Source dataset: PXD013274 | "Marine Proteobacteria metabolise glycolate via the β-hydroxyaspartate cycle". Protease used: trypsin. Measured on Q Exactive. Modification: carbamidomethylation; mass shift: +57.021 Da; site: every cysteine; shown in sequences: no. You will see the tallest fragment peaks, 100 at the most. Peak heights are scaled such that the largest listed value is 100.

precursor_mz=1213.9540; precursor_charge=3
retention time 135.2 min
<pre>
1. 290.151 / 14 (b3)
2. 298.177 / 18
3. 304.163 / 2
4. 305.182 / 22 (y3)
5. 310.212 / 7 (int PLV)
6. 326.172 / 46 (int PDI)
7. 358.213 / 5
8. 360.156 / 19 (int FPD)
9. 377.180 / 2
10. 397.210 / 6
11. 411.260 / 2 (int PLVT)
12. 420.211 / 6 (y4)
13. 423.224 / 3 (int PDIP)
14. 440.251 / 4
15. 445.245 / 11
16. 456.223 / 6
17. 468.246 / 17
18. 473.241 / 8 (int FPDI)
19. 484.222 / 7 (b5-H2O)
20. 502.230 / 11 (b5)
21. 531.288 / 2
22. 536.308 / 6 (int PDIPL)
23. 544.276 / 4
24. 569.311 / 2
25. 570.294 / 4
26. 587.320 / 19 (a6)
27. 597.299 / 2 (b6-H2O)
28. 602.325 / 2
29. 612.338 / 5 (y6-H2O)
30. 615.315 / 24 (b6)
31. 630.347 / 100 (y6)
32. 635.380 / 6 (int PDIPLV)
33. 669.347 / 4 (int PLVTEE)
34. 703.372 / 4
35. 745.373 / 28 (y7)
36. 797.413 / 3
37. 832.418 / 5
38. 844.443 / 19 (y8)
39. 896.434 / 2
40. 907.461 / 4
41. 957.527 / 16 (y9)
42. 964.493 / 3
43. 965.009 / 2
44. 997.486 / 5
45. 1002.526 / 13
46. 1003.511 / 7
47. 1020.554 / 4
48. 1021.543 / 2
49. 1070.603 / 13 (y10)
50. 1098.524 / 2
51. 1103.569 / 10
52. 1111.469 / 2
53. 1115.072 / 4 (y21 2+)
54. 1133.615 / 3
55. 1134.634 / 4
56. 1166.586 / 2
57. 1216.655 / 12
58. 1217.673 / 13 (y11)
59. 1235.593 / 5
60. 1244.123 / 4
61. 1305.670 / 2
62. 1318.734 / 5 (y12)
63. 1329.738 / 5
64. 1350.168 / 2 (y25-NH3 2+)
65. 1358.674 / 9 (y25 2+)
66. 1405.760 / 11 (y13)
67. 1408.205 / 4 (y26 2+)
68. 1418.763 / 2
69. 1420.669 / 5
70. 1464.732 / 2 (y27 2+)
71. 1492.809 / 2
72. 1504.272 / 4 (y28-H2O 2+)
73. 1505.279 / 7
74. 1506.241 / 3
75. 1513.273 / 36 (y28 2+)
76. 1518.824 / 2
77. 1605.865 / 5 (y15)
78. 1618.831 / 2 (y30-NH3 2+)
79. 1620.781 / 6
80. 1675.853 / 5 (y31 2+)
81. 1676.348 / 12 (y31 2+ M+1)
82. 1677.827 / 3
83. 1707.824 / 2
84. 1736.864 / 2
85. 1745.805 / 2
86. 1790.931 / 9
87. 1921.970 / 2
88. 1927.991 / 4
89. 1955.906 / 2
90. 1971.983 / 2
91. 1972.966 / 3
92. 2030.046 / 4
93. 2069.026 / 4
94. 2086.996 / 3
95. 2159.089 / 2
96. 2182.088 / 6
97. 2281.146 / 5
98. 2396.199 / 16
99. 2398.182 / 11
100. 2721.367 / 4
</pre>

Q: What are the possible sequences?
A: AAFPDIPLVTEEQAETHGQSLSTFLIVDPLDGTK, 99%
Likely interfering peptide: GAEANHTLILIDGIEATGGADEYILTGLETANIER (3+), giving 304.163 y2; 531.288 y4; 602.325 y5; 703.372 y6; 832.418 y7; 907.461 b9; 1002.526 y9; 1020.554 b10; 1103.569 y10; 1216.655 y11; 1329.738 y12; 1418.763 b14; 1492.809 y13; 1736.864 y15